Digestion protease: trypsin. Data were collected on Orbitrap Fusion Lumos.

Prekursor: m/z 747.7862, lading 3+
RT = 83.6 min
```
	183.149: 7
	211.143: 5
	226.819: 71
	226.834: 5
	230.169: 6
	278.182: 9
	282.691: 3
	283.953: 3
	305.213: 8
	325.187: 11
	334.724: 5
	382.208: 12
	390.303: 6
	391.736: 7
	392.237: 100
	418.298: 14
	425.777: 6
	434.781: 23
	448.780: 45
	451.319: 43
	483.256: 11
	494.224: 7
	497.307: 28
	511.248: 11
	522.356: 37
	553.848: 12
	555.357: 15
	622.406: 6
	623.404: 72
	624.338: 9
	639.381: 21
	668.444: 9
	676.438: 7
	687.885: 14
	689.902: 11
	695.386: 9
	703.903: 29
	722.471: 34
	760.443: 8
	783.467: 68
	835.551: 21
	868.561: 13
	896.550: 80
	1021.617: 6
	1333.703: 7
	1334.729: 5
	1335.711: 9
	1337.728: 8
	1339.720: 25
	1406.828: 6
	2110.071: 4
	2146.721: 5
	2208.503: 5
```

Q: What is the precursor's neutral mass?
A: Neutral mass: 2240.337 Da; formula: (m/z − 1.00728) × 3.

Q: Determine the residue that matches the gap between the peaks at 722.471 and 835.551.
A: The spacing comes out at 113.080. That corresponds to leucine or isoleucine (L/I), residue mass 113.084.

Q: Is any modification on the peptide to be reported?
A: Yes. On the peptide: a TMTpro tag on the N-terminus and a TMTpro tag on K15.

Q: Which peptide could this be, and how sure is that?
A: (+304.21)-LHLDIPLNGELVTAK(+304.21)
Confidence: 99%

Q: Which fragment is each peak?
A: 183.149 internal-IP-CO, 211.143 internal-IP, 278.182 b2++, 305.213 whole tag, 325.187 internal-PLN, 334.724 b3++, 382.208 internal-PLNG, 390.303 a1+, 392.237 b4++, 418.298 b1+, 448.780 b5++, 451.319 y1+, 497.307 b6++, 511.248 internal-PLNGE, 522.356 y2+, 553.848 b7++, 555.357 b2+, 623.404 y3+, 624.338 internal-PLNGEL, 639.381 b9++, 668.444 b3+, 695.386 b10-NH3++, 703.903 b10++, 722.471 y4+, 760.443 b11++, 783.467 b4+, 835.551 y5+, 868.561 a5+, 896.550 b5+, 1021.617 y7+

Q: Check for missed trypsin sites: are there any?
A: No missed sites.

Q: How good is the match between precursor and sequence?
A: The calculated m/z equals 747.7869; accordingly, the error equals -1.0 ppm.